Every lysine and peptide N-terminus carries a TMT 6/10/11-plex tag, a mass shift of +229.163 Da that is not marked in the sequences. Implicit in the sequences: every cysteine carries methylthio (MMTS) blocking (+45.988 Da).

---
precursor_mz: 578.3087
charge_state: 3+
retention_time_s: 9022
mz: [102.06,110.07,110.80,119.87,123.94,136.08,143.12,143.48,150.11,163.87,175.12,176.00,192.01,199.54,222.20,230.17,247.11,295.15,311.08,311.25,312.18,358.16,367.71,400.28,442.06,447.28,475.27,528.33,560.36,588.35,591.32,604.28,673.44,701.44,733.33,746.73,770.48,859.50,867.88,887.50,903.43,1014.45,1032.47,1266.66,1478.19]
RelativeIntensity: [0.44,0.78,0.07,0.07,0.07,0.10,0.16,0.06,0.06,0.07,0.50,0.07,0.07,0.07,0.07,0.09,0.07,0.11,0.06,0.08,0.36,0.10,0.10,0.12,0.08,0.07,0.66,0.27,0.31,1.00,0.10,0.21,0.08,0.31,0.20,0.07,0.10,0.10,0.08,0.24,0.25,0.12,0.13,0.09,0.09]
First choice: STGLIEGLEYEHR, very high
PTMs: only the fixed ones | Calculated mass: 1731.8995 Da | Error: +2.8 ppm | Share of listed intensity explained: 73% | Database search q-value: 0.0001 | Organism: Oryctolagus cuniculus | Observed mass: 1731.904 Da | Order not fixed by the main ion series: S1-G3, Y10-E11
Assigned peaks: [(102.06, "imm(E)"), (110.07, "imm(H)"), (136.08, "imm(Y)"), (175.12, "y1"), (230.17, "tag ion"), (295.15, "y2-17"), (312.18, "y2"), (358.16, "y5-18^2"), (447.28, "a3"), (475.27, "b3"), (560.36, "a4"), (588.35, "b4"), (604.28, "y4"), (673.44, "a5"), (701.44, "b5"), (733.33, "y5"), (887.50, "b7"), (903.43, "y7"), (1014.45, "y8-18"), (1032.47, "y8")]

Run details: The sample comes from Oryctolagus cuniculus. Experimental condition: strain: New Zealand White; material: left ventricular myocardium; tmt channels: daunorubicin-treated and saline control, 3 animals each. Protease used: trypsin. The spectra come from Q Exactive, and fragmentation was by HCD.